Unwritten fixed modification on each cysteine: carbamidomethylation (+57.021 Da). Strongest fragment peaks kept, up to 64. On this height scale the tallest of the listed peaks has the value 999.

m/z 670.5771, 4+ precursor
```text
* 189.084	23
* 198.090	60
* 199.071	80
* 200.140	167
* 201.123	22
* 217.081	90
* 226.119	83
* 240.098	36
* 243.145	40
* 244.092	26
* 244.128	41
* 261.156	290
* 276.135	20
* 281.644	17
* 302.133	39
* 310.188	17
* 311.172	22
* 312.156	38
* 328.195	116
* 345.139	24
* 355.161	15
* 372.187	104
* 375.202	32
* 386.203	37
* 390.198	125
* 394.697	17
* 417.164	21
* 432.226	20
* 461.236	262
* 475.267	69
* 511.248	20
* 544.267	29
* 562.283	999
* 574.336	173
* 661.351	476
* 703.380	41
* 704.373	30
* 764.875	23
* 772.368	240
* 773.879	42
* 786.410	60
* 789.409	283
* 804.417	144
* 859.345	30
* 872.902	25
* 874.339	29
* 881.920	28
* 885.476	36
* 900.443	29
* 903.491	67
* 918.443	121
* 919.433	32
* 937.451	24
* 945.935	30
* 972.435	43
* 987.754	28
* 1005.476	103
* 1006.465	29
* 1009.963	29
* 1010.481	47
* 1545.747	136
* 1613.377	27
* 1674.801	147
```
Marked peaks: 261.156 (y2 +NK); 390.198 (y3 +E); 461.236 (y4 +A); 562.283 (y5 +T); 281.644 (y5 2+); 661.351 (y6 +V); 789.409 (y7 +Q); 918.443 (y8 +E); 1005.476 (y9 +S); 200.140 (b2 +AK); 328.195 (b3 +Q); 475.267 (b4 +F); 574.336 (b5 +V); 703.380 (b6 +E); 804.417 (b7 +T); 903.491 (b8 +V); 1545.747 (b14); 1674.801 (b15 +E); 945.935 (b17 2+ +SE); 1009.963 (b18 2+ +Q); 243.145 (y2-H2O); 244.128 (y2-NH3); 372.187 (y3-H2O); 544.267 (y5-H2O); 386.203 (y7-H2O 2+); 900.443 (y8-H2O); 310.188 (b3-H2O); 311.172 (b3-NH3); 786.410 (b7-H2O); 885.476 (b8-H2O); 764.875 (b14-NH3 2+); 872.902 (b16-NH3 2+); 199.071 (internal-ES-H2O); 201.123 (internal-TV); 217.081 (internal-ES); 244.092 (internal-NE); 276.135 (internal-QF); 302.133 (internal-TAE); 345.139 (internal-SEQ); 375.202 (internal-QFV)
Likeliest peptide: AKQFVETVNKNDGNESEQVTAENK
Confidence: 99%
Molecular formula: C111H179N33O44 | Monoisotopic mass: 2678.2784 Da | Precursor mass error: +0.3 ppm | Explained intensity: 83% | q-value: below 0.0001 | Protein: Mannose-6-phosphate isomerase (SMACR_06928, A0A8S8ZS65) | Organism: Sordaria macrospora | Measured neutral mass: 2678.279 Da | Residues the ladder does not order: A1-K2, N9-N14, N23-K24

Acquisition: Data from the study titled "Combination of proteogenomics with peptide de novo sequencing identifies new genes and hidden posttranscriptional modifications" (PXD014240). The analysed material came from Sordaria macrospora. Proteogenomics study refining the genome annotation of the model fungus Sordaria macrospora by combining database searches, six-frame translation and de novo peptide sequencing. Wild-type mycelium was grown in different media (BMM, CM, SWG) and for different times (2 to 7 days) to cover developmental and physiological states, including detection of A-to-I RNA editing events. Protease for the digest: trypsin.